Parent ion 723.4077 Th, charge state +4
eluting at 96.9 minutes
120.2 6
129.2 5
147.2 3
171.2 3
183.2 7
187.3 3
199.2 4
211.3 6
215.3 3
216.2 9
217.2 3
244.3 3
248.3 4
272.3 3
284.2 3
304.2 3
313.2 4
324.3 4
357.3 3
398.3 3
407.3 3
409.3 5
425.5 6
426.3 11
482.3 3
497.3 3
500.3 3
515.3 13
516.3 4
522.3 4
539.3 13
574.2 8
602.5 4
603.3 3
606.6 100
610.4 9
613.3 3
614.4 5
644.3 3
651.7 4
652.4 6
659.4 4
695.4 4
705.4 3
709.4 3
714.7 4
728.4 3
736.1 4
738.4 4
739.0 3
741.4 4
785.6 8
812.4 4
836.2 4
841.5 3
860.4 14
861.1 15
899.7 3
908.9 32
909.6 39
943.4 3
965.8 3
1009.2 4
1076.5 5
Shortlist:
1. TNPLLTSFSLPPFSAIKPEHVVPAVTK (99%)
Mods: none | Formula: C136H216N32O37 | Theoretical neutral mass: 2889.6004 Da | Bonds covered: 13 of 26 | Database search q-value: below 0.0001
Fragment ions: 120.2 [F immonium]; 147.2 [y1+]; 216.2 [b2+]; 248.3 [y2+]; 313.2 [b3+]; 409.3 [b4-NH3+]; 426.3 [b4+]; 497.3 [y5-H2O+]; 515.3 [y5+]; 516.3 [y5+ M+1]; 522.3 [b5-NH3+]; 539.3 [b5+]; 574.2 [y16+++]; 606.6 [y17+++]; 614.4 [y6+]; 709.4 [b7-H2O+]; 860.4 [y16++ or y24+++]; 908.9 [y17++]; 965.8 [y18++]; 1009.2 [y19++]; 1076.5 [y10+]

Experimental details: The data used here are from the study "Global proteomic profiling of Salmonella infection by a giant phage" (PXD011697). Organism(s): Salmonella phage SPN3US. Sample details: material: cells; medium: M9CA medium with glucose. Enzymatic digestion was performed using trypsin. Measured on Orbitrap Fusion Lumos. Fragment masses are of low resolution, good to about 0.5 m/z.